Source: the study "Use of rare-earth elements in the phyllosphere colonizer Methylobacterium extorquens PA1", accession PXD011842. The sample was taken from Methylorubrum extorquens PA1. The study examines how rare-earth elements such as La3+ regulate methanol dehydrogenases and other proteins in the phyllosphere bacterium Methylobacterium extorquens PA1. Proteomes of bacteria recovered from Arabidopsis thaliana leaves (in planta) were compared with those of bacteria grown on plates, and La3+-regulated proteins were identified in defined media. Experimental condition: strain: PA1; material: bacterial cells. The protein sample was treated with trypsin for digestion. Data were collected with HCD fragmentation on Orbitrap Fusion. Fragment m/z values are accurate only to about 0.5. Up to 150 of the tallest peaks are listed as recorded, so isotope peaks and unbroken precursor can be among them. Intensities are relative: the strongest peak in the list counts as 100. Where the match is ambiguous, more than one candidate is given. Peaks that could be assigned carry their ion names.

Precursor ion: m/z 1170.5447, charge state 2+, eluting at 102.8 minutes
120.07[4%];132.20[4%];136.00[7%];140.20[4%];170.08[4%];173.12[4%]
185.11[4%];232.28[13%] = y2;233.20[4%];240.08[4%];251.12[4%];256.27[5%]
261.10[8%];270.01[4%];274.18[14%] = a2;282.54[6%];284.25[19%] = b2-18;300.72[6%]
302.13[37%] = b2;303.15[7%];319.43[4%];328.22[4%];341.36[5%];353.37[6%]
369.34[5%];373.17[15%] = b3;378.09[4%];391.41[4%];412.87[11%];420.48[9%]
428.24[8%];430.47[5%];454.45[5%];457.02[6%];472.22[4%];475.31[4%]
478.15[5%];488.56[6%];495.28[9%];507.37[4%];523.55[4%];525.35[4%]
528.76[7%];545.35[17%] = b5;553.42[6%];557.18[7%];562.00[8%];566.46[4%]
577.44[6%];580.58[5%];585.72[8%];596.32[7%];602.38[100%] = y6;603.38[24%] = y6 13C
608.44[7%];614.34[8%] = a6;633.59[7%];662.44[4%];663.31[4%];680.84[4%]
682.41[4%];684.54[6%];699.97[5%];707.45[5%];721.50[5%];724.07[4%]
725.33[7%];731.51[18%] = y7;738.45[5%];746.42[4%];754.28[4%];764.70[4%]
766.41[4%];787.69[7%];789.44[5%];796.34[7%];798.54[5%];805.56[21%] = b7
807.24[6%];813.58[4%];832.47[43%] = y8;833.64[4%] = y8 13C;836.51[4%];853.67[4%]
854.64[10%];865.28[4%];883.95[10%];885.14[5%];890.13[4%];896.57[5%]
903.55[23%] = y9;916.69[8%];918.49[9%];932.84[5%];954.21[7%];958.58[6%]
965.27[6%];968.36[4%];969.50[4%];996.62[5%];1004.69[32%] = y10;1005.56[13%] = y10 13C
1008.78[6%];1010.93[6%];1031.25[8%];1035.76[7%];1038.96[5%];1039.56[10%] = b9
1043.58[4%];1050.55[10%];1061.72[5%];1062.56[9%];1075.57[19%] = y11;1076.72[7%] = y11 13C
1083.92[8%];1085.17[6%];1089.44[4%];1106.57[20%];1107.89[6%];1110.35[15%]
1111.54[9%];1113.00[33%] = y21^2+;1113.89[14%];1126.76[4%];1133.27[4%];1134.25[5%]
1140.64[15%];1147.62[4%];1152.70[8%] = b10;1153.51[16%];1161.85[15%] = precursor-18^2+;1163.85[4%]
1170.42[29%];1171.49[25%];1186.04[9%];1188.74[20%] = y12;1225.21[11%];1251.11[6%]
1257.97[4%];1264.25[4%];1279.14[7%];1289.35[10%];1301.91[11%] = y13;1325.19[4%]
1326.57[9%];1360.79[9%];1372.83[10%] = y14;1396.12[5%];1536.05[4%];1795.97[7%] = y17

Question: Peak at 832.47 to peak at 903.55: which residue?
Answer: The gap comes to 71.08. The residue that fits is alanine (A), residue mass 71.04.

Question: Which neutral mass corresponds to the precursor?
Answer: By the relation M = (m/z − 1.00728) × 2, M is 2339.075 Da.

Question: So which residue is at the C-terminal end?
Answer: The residue is arginine (R).

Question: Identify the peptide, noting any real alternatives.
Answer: DWAGDPYYAILATATEPSGEGR (0.99)

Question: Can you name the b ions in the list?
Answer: b2, b3, b5, b7, b9 and b10.

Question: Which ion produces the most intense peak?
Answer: m/z 602.38 = y6; the last 6 residues (PSGEGR), charge 1+.

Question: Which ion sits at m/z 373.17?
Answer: m/z 373.17 is due to b3, that is, the first 3 residues (DWA), charge 1+.